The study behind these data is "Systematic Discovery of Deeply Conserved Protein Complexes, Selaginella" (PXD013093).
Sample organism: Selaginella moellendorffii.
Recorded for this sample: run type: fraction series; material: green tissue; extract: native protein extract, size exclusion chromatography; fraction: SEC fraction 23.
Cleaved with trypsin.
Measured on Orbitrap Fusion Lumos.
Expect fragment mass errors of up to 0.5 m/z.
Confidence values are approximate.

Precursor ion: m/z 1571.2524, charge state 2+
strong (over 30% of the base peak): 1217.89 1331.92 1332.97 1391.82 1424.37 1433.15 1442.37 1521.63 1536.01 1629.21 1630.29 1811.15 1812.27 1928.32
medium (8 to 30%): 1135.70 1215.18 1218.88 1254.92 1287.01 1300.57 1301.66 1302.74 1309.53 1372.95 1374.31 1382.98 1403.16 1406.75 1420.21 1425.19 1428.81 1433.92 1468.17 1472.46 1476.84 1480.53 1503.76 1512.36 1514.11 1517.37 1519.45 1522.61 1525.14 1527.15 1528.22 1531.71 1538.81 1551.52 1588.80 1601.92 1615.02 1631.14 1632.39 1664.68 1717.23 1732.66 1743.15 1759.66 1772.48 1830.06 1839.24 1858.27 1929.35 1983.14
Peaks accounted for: 1514.11 -> y14, 1811.15 -> y17, 1217.89 -> b11, 1331.92 -> b12, 1428.81 -> b13, 1629.21 -> b15, 1743.15 -> b16, 1928.32 -> b18, 1839.24 -> b17-H2O, 1218.88 -> b11 M+1, 1332.97 -> b12 M+1, 1630.29 -> b15 M+1, 1812.27 -> y17 M+1, 1929.35 -> b18 M+1
Proposed peptide: GPIENLLDHLDNPTVNNAWAYATNFTPGS (prob. 0.90)
Chemical formula: C140H205N37O46; Theoretical neutral mass: 3140.4839 Da; Explained intensity: 33%; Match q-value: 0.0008; Source protein: Chlorophyll a-b binding protein, chloroplastic (Lhcb2-1, D8SUF1); Location: 239-267; Species: Selaginella moellendorffii; Order taken from the database: G1-D11, T14-V15, N17-A18, W19-S29